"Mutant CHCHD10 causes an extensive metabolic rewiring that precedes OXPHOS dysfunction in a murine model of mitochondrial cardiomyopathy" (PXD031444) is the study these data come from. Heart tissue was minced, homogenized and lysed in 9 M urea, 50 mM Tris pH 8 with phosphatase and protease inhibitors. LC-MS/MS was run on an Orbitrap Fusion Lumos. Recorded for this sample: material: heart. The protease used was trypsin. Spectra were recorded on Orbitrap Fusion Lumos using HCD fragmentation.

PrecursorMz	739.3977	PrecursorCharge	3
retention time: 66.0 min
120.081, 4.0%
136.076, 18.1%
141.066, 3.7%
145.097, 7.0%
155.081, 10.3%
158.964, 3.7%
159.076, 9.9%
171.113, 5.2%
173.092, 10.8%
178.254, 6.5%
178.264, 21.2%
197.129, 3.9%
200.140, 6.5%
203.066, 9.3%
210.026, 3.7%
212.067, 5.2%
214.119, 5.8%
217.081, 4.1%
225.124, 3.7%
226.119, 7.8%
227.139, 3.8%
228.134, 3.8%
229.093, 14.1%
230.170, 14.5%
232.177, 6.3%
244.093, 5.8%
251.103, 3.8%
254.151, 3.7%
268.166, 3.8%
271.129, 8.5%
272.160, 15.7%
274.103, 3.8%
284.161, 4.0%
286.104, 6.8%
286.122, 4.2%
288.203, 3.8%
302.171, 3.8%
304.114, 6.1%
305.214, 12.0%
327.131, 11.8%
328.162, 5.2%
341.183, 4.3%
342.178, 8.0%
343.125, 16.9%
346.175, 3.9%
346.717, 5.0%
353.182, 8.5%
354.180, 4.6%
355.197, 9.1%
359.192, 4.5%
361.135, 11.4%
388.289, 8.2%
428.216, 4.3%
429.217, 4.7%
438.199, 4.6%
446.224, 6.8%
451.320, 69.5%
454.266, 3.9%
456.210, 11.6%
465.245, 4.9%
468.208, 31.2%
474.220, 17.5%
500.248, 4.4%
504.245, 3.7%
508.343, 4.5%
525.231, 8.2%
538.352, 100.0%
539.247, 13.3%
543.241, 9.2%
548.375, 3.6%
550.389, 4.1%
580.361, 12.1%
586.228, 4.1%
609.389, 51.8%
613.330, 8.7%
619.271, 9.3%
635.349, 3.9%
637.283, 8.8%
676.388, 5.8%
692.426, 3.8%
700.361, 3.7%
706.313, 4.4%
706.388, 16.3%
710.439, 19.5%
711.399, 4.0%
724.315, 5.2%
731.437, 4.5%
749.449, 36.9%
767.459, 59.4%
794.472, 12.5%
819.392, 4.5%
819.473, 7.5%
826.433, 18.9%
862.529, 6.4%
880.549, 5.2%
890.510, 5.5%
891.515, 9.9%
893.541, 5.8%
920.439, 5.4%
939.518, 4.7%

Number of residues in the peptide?
Number of residues: 19.

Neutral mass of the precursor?
Taking the proton mass 1.00728 off the m/z and then multiplying by 3 gives 2215.171 Da.

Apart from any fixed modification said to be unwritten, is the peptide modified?
Affirmative: a TMTpro tag on K19.

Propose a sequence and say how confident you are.
SDTGLYSITAVNNLGTASK[TMTpro]
Certainty: 0.99

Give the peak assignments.
y1 = 451.32 | y2 = 538.35 | y3 = 609.39 | y4 = 710.44 | y5 = 767.46 | y6 = 880.55 | b2 = 203.07 | b3 = 304.11 | b4 = 361.14 | b5 = 474.22 | b6 = 637.28 | b7 = 724.32 | y4-H2O = 692.43 | y4-H2O++ = 346.72 | y5-H2O = 749.45 | y6-H2O = 862.53 | b3-H2O = 286.10 | b4-H2O = 343.13 | b5-H2O = 456.21 | b6-H2O = 619.27 | b8-H2O = 819.39 | b9-H2O = 920.44 | a5 = 446.22 | int(TG-H2O) = 141.07 | int(TA-CO) = 145.10 | int(TA-H2O) = 155.08 | int(TG) = 159.08 | int(GL) = 171.11 | int(TA) = 173.09 | int(NL-CO) = 200.14 | int(VN) = 214.12 | int(DT) = 217.08 | int(NL) = 228.13 | int(NN) = 229.09 | int(YS) = 251.10 | int(TGL-H2O) = 254.15 | int(TGL) = 272.16 | int(DTG) = 274.10 | int(SIT-H2O) = 284.16 | int(SIT) = 302.17 | int(VNN) = 328.16 | int(NNL) = 342.18 | imm. Y = 136.08 | intact tag = 305.21

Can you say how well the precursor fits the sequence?
By calculation the m/z is 739.3958, which means an error of +2.5 ppm.